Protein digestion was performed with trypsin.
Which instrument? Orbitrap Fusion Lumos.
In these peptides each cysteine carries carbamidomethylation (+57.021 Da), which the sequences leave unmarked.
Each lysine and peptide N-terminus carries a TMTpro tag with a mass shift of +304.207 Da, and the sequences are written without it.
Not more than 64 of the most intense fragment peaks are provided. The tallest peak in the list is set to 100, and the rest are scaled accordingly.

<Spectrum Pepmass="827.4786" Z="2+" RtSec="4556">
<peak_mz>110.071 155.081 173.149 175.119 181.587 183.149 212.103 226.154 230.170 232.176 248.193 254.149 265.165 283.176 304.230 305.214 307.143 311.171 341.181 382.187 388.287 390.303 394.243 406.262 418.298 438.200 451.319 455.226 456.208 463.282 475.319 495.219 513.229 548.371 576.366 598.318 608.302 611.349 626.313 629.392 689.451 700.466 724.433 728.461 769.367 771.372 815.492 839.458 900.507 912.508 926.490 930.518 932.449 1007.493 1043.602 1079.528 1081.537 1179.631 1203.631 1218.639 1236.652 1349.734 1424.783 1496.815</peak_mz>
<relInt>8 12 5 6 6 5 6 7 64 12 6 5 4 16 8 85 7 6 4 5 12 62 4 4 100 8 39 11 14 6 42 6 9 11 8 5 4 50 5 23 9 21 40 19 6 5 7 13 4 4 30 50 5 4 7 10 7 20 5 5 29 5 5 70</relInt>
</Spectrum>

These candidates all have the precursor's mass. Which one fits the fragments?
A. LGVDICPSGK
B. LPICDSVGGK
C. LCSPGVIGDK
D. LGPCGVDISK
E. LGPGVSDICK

Choice E (LGPGVSDICK). Number of matched b and y ions: 6 for A, 4 for B, 4 for C, 6 for D and 15 for E.

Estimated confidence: almost certain, 99%
Fragment annotation:
155.081  internal-GP
212.103  internal-GPG
254.149  internal-PGV
305.214  tag ion
311.171  internal-GPGV
341.181  internal-PGVS
390.303  a1
418.298  b1
451.319  y1
456.208  internal-PGVSD
475.319  b2
611.349  y2
629.392  b4
700.466  a5
724.433  y3
728.461  b5
815.492  b6
839.458  y4
912.508  b7-H2O
926.490  y5
930.518  b7
1043.602  b8
1179.631  y8
1203.631  b9
1218.639  y9-H2O
1236.652  y9